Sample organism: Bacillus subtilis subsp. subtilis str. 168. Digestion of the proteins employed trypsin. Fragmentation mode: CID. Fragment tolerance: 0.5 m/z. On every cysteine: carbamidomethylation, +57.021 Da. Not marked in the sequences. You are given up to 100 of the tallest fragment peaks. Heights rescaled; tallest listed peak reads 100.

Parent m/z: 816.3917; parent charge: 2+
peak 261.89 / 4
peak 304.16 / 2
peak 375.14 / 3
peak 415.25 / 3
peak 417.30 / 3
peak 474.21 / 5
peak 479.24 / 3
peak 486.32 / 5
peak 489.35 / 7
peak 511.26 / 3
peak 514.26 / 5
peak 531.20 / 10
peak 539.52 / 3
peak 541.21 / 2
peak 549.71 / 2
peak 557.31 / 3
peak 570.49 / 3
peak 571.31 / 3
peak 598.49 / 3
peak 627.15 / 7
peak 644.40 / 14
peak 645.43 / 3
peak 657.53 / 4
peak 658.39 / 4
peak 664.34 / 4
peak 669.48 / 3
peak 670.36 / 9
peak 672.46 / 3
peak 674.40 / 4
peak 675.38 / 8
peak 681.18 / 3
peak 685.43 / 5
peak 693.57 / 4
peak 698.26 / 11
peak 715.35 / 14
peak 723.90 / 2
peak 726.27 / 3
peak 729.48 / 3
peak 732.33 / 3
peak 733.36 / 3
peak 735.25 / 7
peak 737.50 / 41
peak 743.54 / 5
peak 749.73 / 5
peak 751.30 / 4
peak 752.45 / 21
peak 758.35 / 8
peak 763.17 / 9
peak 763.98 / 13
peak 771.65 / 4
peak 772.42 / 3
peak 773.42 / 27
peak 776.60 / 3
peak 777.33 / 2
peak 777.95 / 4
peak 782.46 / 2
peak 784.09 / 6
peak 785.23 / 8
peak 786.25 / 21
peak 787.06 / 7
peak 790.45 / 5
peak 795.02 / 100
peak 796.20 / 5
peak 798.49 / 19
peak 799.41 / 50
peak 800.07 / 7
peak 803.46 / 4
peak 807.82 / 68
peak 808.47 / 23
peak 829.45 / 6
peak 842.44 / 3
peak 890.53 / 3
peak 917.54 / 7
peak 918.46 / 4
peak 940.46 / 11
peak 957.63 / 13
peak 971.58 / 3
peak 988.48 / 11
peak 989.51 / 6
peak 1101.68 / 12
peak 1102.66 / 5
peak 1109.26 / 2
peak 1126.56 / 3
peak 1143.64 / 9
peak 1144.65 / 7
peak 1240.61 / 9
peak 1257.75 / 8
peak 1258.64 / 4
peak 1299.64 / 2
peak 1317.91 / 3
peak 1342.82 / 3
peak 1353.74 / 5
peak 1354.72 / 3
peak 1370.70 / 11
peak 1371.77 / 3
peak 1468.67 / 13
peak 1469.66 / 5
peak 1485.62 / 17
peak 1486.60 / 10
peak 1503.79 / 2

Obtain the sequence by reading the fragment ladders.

A precursor at m/z 816.3917 with charge 2+ means a neutral mass of 1630.769 Da.

Reading the y ions from the C-terminus, with water plus a proton (19.018) as the start:
y(n) 375.14: +356.12 = a stretch that the mass alone does not identify
y(n) 489.35: +114.21 = N
y(n) 675.38: +186.03 = W
y(n) 803.46: +128.08 = K/Q
y(n) 917.54: +114.08 = N
y(n) 988.48: +70.94 = A
y(n) 1101.68: +113.20 = L/I
From the last y ion up to MH+: 530.10 = a stretch that the mass alone does not identify

b ions: N-terminus first, starting mass one proton (1.007):
b(n) 531.20: +530.19 = a stretch that the mass alone does not identify
b(n) 644.40: +113.20 = L/I
b(n) 715.35: +70.95 = A
b(n) 829.45: +114.10 = N
b(n) 957.63: +128.18 = K/Q
b(n) 1143.64: +186.01 = W
b(n) 1257.75: +114.11 = N
b(n) 1370.70: +112.95 = L/I
b(n) 1485.62: +114.92 = D
From the last b ion up to MH+ less water: 128.15 = K/Q

Combined: [530.19]LAN(K/Q)WNLD(K/Q). These steps give only the mass of each gap. Read L as L or I.

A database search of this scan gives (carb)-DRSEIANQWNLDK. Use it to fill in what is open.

530.19: (carb)-DRSE, 530.208 by calculation
Whole peptide: calculated 1630.770 Da, measured 1630.769.

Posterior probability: 85%
Fragment annotation: 375.14 [y3], 489.35 [y4], 514.26 [b4-NH3], 531.20 [b4], 644.40 [b5], 645.43 [b5 isotope], 658.39 [y5-NH3], 675.38 [y5], 698.26 [b6-NH3], 715.35 [b6], 737.50 [y12(2+)], 803.46 [y6], 807.82 [parent-H2O(2+)], 829.45 [b7], 917.54 [y7], 918.46 [y7 isotope], 940.46 [b8-NH3], 957.63 [b8], 971.58 [y8-NH3], 988.48 [y8], 989.51 [y8 isotope], 1101.68 [y9], 1102.66 [y9 isotope], 1126.56 [b9-NH3], 1143.64 [b9], 1144.65 [b9 isotope], 1240.61 [b10-NH3], 1257.75 [b10], 1258.64 [b10 isotope], 1299.64 [y11-H2O], 1353.74 [b11-NH3], 1354.72 [b11-NH3 isotope], 1370.70 [b11], 1371.77 [b11 isotope], 1468.67 [b12-NH3], 1469.66 [b12-NH3 isotope], 1485.62 [b12], 1486.60 [b12 isotope]